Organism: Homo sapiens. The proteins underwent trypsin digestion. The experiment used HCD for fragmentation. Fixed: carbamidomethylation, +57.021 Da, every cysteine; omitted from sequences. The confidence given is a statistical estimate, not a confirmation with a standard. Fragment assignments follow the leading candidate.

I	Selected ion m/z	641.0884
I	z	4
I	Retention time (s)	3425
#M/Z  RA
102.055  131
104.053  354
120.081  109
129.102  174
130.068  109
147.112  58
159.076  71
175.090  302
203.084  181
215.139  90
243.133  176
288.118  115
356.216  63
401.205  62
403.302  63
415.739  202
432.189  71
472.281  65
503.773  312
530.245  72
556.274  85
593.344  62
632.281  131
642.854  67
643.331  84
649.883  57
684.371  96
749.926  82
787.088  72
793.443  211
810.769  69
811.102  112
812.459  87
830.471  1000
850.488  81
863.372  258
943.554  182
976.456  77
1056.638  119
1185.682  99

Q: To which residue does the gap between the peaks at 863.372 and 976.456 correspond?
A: The peaks are 113.084 apart, matching leucine or isoleucine (L/I) with residue mass 113.084.

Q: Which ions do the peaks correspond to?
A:
y1 147.112
y3 403.302
y7 830.471
y7 2+ 415.739
y8 943.554
y8 2+ 472.281
y9 1056.638
y10 1185.682
y10 2+ 593.344
y11 2+ 649.883
y13 2+ 749.926
y14 2+ 793.443
y21 3+ 787.088
y22 3+ 810.769
b2 203.084
b8 863.372
b8 2+ 432.189
b9 976.456
b12 2+ 632.281
y1-H2O 129.102
y7-H2O 812.459
a2 175.090
int(SA) 159.076
int(EI-CO) 215.139
int(EI) 243.133
int(SAE) 288.118
int(IEL) 356.216
int(ISAE) 401.205
int(PTNDK) 556.274
immonium E 102.055
immonium M 104.053
y22 3+ isotope 811.102

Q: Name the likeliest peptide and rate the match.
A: MAGMKESQISAEIELLPTNDKKK (confidence 0.99)

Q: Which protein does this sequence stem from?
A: AP-2 complex subunit mu (AP2M1, Q96CW1), residues 358 to 380.